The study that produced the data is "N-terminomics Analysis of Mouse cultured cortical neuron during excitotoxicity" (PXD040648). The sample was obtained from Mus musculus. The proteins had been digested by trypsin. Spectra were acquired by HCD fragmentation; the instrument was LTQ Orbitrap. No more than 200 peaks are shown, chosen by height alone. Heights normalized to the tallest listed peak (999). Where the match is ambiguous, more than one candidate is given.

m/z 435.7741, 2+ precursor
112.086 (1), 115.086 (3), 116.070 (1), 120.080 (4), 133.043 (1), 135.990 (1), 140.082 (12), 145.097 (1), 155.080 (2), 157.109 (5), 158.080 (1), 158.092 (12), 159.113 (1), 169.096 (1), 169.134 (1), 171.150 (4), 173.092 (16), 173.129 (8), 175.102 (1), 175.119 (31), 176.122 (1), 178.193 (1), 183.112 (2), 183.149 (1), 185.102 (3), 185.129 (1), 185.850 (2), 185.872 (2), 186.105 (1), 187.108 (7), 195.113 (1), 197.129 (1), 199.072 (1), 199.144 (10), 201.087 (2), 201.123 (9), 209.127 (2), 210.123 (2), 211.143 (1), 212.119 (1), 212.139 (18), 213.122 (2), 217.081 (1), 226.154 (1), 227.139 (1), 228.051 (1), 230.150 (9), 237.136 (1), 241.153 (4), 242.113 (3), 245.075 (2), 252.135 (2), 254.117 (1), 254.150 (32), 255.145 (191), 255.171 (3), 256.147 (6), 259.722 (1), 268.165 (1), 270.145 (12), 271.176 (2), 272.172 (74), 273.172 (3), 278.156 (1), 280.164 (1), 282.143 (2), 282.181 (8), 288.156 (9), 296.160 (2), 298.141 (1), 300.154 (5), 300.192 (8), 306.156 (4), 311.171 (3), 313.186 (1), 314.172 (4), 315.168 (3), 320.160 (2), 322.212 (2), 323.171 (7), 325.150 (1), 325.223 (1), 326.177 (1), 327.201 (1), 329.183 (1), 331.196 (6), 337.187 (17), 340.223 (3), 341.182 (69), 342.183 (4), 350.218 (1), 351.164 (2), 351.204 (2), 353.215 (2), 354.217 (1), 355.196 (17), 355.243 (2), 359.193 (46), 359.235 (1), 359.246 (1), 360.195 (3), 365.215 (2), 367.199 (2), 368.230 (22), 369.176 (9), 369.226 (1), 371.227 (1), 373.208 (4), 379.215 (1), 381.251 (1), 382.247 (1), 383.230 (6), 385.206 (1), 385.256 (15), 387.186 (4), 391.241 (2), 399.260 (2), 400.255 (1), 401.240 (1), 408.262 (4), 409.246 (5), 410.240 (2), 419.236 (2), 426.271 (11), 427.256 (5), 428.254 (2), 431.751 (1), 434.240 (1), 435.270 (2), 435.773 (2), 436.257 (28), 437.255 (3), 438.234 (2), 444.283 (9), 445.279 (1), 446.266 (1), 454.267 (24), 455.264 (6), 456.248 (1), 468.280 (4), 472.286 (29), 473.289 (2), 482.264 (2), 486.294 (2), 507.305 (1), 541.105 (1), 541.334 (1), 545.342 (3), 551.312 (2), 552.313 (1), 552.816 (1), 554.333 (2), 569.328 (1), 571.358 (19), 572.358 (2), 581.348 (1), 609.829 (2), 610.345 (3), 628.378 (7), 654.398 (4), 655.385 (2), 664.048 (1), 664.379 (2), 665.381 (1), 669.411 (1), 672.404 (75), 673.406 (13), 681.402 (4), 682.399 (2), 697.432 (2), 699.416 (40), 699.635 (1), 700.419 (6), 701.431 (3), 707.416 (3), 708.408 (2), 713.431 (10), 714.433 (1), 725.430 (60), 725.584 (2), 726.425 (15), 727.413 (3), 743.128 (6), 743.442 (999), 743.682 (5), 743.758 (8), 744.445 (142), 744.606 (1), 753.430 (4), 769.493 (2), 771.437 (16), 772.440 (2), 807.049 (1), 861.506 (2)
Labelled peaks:
- y1 +R, 175.119
- y2 +P, 272.172
- y3 +L, 385.256
- y4 +S, 472.286
- y5 +V, 571.358
- y6 +T, 672.404
- y7 +A, 743.442
- b2 +[Dimethyl]-VA, 199.144
- b3 +T, 300.192
- b4 +V, 399.260
- b5 +S, 486.294
- y1-H2O, 157.109
- y1-NH3, 158.092
- y2-NH3, 255.145
- y3-NH3, 368.230
- y4-NH3, 455.264
- y5-NH3, 554.333
- y6-H2O, 654.398
- y7-H2O, 725.430
- b3-H2O, 282.181
- b4-H2O, 381.251
- b5-H2O, 468.280
- a2, 171.150
- parent-NH3++, 427.256
- parent++, 435.773
- AT-CO internal, 145.097
- AT-H2O internal, 155.080
- VS-CO internal, 159.113
- VS-H2O internal, 169.096
- AT internal, 173.092
- TV-CO internal, 173.129
- TV-H2O internal, 183.112
- LP-CO internal, 183.149
- VS internal, 187.108
- TV internal, 201.123
- LP internal, 211.143
- TVS-H2O internal, 270.145
- TVS internal, 288.156
- ATVS internal, 359.193
- TVSL internal, 401.240
- immonium R-NH3, 112.086
- y1 isotope, 176.122
- y2-NH3 isotope, 256.147
- ATVS internal isotope, 360.195
- y4 isotope, 473.289
- y5 isotope, 572.358
- y6 isotope, 673.406
- y7 isotope, 744.445
Ranking:
  [Dimethyl]-VATVSLPR | good, 90%
Mods: dimethylation on the N-terminus | Molecular formula: C39H71N11O11 | Precursor error: +0.2 ppm | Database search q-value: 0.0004 | Protein match: Trypsin (P00761) | Position in protein: 108-115 | Order taken from the database: none